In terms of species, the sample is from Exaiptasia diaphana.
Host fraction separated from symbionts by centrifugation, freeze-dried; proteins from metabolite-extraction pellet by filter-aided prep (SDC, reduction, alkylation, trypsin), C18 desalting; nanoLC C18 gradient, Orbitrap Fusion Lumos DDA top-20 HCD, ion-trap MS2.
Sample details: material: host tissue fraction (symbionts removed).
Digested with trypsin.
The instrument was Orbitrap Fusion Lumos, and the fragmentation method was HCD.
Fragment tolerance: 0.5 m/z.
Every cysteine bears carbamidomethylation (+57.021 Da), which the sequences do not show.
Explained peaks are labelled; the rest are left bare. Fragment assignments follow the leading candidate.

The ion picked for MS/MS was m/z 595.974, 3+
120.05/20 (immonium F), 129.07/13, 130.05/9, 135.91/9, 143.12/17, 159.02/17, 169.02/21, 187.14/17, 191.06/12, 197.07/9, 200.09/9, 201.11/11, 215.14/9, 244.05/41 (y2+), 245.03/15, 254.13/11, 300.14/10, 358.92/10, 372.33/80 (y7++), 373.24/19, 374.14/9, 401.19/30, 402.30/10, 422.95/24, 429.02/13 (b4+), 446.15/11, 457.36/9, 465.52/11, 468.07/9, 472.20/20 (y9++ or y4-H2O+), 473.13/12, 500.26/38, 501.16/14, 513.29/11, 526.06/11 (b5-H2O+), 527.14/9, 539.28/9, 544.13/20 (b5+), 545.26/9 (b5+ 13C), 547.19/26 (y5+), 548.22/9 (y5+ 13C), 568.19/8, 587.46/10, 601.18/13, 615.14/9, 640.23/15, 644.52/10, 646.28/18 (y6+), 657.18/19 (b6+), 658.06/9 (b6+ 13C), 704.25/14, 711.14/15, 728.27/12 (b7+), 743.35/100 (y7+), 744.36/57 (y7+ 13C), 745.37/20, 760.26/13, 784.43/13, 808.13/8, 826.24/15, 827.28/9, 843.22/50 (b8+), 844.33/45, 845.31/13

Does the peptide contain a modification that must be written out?
No.

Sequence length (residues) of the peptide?
17 residues in total.

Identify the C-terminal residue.
K = lysine.

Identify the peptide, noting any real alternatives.
ANNEDIADVTPVGFVPK
How sure: 99%
Lower-ranked matches: none found